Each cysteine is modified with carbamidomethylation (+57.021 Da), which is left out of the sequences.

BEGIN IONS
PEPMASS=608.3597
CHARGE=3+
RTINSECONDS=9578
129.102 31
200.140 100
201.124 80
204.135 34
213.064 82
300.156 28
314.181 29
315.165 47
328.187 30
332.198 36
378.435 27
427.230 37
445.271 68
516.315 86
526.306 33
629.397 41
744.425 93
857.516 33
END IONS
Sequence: NLQAVLVDLLDLAIQGK
Certainty: 0.99
PTMs: none
Molecular formula: C82H143N21O25
Theoretical neutral mass: 1822.0564 Da
Error: +0.5 ppm
Share of listed intensity explained: 79%
Bond coverage: 9 of 16
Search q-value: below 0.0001
Neutral mass: 1822.057 Da
Ion assignments:
200.140,a(2)
744.425,y(7)
516.315,y(5)
445.271,y(4)
315.165,y(3)-17
629.397,y(6)
427.230,b(4)
332.198,y(3)
204.135,y(2)
526.306,b(5)
857.516,y(8)
129.102,y(1)-18
328.187,int LVD
314.181,y(3)-18
300.156,int DLA

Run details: Source organism: Microbacterium sp. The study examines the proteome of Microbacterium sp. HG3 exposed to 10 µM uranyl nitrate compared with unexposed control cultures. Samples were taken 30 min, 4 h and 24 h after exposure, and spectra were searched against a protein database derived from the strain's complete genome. Sample details: strain: HG3. Proteins were digested with trypsin. These spectra were measured on Q Exactive HF.